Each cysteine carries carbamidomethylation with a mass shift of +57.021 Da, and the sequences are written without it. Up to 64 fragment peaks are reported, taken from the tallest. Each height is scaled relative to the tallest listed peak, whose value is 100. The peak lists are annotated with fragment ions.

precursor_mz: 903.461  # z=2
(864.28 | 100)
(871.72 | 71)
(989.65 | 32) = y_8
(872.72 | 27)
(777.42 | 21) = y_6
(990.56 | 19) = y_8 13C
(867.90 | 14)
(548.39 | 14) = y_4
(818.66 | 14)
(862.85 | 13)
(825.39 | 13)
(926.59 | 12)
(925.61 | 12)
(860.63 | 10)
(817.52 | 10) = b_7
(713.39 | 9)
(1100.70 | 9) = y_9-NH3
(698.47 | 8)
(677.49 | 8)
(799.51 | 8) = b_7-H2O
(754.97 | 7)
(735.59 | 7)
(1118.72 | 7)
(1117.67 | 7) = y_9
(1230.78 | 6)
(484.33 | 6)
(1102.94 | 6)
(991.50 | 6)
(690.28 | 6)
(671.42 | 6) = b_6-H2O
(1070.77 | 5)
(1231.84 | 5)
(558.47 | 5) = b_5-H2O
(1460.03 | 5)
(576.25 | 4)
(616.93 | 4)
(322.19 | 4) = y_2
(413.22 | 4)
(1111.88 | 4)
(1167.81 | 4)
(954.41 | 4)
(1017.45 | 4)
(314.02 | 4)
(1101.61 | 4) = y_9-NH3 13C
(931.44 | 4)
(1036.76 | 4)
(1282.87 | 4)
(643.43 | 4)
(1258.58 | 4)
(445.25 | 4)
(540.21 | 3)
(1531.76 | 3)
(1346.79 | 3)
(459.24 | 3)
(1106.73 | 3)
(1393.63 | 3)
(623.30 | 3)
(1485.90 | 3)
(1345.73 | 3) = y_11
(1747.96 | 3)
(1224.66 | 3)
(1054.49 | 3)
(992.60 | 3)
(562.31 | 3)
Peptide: FSILDIQPDTKPEM[+15.9949]R
How sure: 99%
Modified residues: oxidation on M14; Elemental formula: C79H128N20O26S; Calculated mass: 1804.9029 Da; Intensity explained: 23%; Cleavages seen: 6 of 14; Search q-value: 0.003; Observed mass: 1804.907 Da; Residues whose order the peaks leave open: F1-L4, D5-I6, P8-D9, T10-K11, P12-E13, M14-R15

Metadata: The analysed material came from Populus tremula x Populus alba. The sample: strain: INRA 717-1B4; material: leaf; extract: chitin bead affinity pull-down, SDS-PAGE gel slice in-gel tryptic digest. Proteolytic enzyme: trypsin. Spectra from LTQ Orbitrap Velos. MS2 resolution: low (0.5 m/z tolerance).